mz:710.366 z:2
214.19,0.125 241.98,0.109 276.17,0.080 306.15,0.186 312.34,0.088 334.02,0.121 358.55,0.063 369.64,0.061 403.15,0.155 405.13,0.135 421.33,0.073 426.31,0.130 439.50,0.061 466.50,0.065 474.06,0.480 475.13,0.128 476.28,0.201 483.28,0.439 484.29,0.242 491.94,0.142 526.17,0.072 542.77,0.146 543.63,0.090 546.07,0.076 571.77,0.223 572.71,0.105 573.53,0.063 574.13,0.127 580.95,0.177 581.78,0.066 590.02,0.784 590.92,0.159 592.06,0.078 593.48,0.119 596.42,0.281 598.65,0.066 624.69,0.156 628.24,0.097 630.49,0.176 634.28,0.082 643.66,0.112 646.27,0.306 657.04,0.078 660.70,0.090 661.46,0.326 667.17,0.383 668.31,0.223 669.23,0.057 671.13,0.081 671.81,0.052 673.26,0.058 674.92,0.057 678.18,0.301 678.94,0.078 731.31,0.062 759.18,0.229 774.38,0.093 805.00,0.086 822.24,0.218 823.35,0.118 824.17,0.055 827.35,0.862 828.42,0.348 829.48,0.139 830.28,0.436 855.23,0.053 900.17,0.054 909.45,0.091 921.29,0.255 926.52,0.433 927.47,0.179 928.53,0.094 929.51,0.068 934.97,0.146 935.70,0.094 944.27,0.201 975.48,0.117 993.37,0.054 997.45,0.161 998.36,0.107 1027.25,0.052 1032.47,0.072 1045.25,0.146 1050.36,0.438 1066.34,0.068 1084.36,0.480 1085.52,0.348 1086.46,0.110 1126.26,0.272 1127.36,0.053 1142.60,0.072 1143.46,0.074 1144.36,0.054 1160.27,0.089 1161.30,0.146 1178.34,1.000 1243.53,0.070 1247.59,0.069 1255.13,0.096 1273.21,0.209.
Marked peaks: 276.17 y2, 476.28 y4, 590.02 y5, 661.46 y6, 774.38 y7, 921.29 y8, 1050.36 y9, 1178.34 y10, 241.98 b2, 759.18 b6, 830.28 b7, 944.27 b8, 1045.25 b9, 1032.47 y9-H2O, 628.24 b5-H2O, 1027.25 b9-H2O, 1126.26 b10-H2O, 646.27 b5 or y11++, 590.92 y5 M+1
Assignment: (cam)-ALQEM(ox)LANTVEK 0.55
Neutral mass: 1418.717 Da

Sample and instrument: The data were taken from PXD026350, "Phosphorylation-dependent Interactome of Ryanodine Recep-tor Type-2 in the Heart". Sampled organism(s): Mus musculus. Sample conditions: material: heart ventricle lysate. Digestion: trypsin. Note that the data were acquired on LTQ Orbitrap Discovery with CID fragmentation. Fragment masses are of low resolution, good to about 0.5 m/z.